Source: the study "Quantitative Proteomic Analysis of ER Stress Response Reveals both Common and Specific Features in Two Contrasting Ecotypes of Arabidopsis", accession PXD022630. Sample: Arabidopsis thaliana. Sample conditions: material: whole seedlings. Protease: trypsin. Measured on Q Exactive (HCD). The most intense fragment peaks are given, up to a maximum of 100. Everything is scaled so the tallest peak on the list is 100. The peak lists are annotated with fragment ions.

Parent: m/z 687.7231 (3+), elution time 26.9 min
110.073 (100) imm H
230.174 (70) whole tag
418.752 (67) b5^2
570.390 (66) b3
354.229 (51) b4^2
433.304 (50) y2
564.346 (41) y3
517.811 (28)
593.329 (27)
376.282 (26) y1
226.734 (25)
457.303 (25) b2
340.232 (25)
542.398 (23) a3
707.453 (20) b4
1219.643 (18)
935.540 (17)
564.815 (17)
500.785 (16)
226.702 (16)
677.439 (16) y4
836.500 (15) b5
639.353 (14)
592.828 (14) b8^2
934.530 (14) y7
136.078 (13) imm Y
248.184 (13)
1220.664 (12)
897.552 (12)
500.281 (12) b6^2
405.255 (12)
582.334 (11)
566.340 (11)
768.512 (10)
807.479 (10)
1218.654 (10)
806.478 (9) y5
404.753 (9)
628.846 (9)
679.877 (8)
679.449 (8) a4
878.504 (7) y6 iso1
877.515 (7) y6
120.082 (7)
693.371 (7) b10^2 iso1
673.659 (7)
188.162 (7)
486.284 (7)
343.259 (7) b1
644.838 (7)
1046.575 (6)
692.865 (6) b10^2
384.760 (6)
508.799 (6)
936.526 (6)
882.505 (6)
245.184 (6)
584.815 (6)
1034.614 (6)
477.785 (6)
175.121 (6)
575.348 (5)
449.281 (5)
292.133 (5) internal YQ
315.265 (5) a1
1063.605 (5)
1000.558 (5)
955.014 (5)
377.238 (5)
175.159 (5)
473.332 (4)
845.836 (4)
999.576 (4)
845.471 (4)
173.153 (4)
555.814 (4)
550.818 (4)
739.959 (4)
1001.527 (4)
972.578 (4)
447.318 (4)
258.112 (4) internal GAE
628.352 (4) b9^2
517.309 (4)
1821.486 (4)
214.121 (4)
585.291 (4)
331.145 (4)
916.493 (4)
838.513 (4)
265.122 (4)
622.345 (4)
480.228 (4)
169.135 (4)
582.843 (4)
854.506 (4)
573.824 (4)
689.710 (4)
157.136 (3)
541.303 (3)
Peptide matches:
- [TMT6plex]-LNIHEYQGAELMGK[TMT6plex]: very strong, 99%
Calculated monoisotopic mass: 2060.1130 Da
Mass error: +16.7 ppm
Order not shown by the fragments: none